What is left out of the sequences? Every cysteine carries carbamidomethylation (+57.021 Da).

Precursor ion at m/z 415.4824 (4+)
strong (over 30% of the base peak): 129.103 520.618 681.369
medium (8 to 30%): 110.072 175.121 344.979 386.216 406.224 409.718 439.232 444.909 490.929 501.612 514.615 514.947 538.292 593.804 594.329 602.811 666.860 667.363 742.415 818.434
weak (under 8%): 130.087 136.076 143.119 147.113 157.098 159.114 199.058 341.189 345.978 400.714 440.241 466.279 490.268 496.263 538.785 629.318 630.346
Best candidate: VGGLKESAVHSQYKR
Chance of being right: 0.99
Other contenders: none
Molecular formula: C72H119N23O22 | Share of listed intensity explained: 71% | Bond coverage: 11 of 14 | Protein match: Ribonucleases P/MRP protein subunit POP1 (POP1, Q99575) | Position in protein: 641-655
Identified fragments: 175.121 y1, 466.279 y3, 594.329 y4, 681.369 y5, 341.189 y5++, 818.434 y6, 409.718 y6++, 538.292 y9++, 602.811 y10++, 666.860 y11++, 444.909 y11+++, 501.612 y13+++, 520.618 y14+++, 157.098 b2, 742.415 b8, 400.714 y6-H2O++, 593.804 y10-H2O++, 129.103 a2, 110.072 immonium H, 136.076 immonium Y, 667.363 y11++ isotope

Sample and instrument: The sample was prepared from Homo sapiens. The peptides result from digestion with trypsin. The fragments were produced by HCD.